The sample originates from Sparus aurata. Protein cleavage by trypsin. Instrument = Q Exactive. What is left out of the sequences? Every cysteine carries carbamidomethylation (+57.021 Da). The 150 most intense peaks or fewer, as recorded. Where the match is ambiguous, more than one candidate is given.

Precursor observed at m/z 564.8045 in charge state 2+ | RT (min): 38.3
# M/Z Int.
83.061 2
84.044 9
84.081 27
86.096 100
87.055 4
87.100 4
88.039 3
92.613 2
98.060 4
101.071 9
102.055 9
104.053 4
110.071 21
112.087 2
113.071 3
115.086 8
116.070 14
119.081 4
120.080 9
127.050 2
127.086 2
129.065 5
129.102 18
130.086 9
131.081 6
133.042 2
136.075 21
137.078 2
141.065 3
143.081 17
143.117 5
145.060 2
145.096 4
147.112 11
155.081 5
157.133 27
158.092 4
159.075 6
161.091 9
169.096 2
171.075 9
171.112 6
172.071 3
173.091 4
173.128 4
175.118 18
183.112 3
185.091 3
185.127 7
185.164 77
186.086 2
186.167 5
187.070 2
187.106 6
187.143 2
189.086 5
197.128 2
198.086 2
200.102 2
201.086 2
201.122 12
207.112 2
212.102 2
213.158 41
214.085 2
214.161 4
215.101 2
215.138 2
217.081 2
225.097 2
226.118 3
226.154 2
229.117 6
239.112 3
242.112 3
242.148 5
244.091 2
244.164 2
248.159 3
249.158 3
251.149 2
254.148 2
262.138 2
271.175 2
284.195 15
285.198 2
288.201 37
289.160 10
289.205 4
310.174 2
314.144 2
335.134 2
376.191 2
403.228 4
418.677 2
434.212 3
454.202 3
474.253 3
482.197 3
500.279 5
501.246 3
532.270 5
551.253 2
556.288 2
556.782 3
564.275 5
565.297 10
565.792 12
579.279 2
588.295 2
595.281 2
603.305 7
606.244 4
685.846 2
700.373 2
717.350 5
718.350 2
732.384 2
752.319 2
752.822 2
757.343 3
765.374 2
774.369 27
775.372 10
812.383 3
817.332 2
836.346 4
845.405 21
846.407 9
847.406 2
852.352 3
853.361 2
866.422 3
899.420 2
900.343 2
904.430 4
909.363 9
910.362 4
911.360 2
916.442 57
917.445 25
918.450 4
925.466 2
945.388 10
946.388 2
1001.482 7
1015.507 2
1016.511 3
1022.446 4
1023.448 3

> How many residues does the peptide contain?
Peptide length = 11 residues.

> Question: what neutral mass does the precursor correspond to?
From (m/z − 1.00728) × 2 we get 1127.594 Da.

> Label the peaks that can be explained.
175.12 = y1 +R, 288.20 = y2 +L, 403.23 = y3 +D, 532.27 = y4 +E, 603.31 = y5 +A, 717.35 = y6 +N, 774.37 = y7 +G, 845.41 = y8 +A, 916.44 = y9 +A, 1015.51 = y10 +V, 213.16 = b2 +LV, 284.20 = b3 +A, 158.09 = y1-17, 271.18 = y2-17, 757.34 = y7-17, 899.42 = y9-17, 185.16 = a2, 556.29 = parent-17^2, 101.07 = AG-28 internal, 115.09 = AA-28 internal, 129.07 = AG internal, 143.08 = AA internal, 143.12 = VA-28 internal, 171.11 = VA internal, 172.07 = GN internal, 173.09 = AE-28 internal, 186.09 = NA internal, 200.10 = AAG internal, 201.09 = AE internal, 201.12 = DL-28 internal, 229.12 = DL internal, 242.15 = VAA internal, 314.14 = AAGN internal, 84.04 = Imm-E-18, 86.10 = Imm-L/I, 87.06 = Imm-N, 88.04 = Imm-D, 102.06 = Imm-E, 112.09 = Imm-R-17, 87.10 = Imm-L/I+i, 186.17 = a2+i, 214.16 = b2+i, 285.20 = b3+i, 289.21 = y2+i, 718.35 = y6+i, 775.37 = y7+i, 846.41 = y8+i, 847.41 = y8+2i, 917.45 = y9+i, 918.45 = y9+2i, 1016.51 = y10+i

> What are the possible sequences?
LVAAGNAEDLR
Match probability: 0.99
Probably co-isolated: ASGNYATVISHNPETK, charge 3, m/z 563.61; its peaks: 147.11 = y1, 159.08 = b2, 248.16 = y2, 474.25 = y4, 588.30 = y5, 812.38 = y7, 925.47 = y8